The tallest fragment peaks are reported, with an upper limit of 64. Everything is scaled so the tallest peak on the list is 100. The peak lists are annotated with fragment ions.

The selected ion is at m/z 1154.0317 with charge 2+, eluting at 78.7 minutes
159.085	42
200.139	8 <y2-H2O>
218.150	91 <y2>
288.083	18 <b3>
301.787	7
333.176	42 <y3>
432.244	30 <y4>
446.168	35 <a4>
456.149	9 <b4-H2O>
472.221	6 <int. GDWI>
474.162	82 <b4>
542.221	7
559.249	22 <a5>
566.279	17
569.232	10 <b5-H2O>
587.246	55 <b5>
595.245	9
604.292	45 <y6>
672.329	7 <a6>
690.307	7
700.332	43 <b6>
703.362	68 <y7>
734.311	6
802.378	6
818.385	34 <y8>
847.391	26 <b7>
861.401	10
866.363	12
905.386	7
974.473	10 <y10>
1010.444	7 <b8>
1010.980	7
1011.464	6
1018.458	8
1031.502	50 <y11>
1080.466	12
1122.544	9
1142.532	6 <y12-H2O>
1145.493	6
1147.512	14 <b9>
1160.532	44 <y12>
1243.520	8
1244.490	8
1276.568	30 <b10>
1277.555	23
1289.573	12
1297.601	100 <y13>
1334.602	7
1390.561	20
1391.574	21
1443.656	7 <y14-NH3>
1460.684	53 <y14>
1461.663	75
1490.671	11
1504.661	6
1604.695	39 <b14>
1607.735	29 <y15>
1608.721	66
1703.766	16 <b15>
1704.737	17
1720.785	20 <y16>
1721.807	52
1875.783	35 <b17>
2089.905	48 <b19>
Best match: DGDWILFYHEGGVDVGDVDAK
Reliability: 99%
Lower-ranked matches: none
Modifications: none | Calculated mass: 2306.0491 Da | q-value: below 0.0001 | Organism: Sordaria macrospora

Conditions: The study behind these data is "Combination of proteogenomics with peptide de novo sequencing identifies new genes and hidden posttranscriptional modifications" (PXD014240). The sample under study is from Sordaria macrospora. Sample conditions: strain: R19027 (wild type); genotype: wild type; genome: PRJNA391581; material: mycelium; time: 7 days; medium: BMM liquid medium; method: trypsin digestion, pH 8. Proteins were proteolysed with trypsin.